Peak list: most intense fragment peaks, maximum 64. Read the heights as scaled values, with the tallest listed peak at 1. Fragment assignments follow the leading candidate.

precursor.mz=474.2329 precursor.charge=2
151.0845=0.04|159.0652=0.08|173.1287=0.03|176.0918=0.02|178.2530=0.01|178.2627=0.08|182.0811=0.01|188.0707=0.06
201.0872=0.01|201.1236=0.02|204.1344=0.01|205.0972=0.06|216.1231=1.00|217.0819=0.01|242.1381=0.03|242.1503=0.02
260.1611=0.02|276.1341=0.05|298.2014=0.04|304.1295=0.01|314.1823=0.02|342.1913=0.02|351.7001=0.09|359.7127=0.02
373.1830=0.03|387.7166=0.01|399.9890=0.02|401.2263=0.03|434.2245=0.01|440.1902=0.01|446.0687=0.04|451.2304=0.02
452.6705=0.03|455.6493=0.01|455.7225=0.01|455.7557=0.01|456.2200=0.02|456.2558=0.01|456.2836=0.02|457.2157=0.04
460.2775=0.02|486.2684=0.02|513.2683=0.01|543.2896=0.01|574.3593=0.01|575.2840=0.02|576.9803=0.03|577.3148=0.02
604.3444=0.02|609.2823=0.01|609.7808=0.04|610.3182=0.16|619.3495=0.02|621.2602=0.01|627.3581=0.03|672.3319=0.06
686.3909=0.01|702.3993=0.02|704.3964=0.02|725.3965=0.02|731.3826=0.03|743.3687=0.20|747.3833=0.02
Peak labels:
205.10 y1
276.13 y2
575.28 y5
731.38 y6
217.08 b2
373.18 b3
486.27 b4
543.29 b5
672.33 b6
743.37 b7
Top candidate: SERLGEAW, very high, 99%
Modifications: none
Chemical formula: C41H62N12O14
Cleavages seen: 6 of 7
Protein match: TATA box-binding protein-associated factor RNA polymerase I subunit C (TAF1C, Q15572)
Observed mass: 946.451 Da

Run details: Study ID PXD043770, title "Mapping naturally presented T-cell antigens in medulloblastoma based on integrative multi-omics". Material from Homo sapiens was analysed. Sample conditions: material: brain tumor tissue; clinical group: medulloblastoma; extract: HLA class I immunoprecipitation (W6/32). There was no protease digestion in this experiment. Recorded with CID fragmentation (instrument: Orbitrap Fusion Lumos).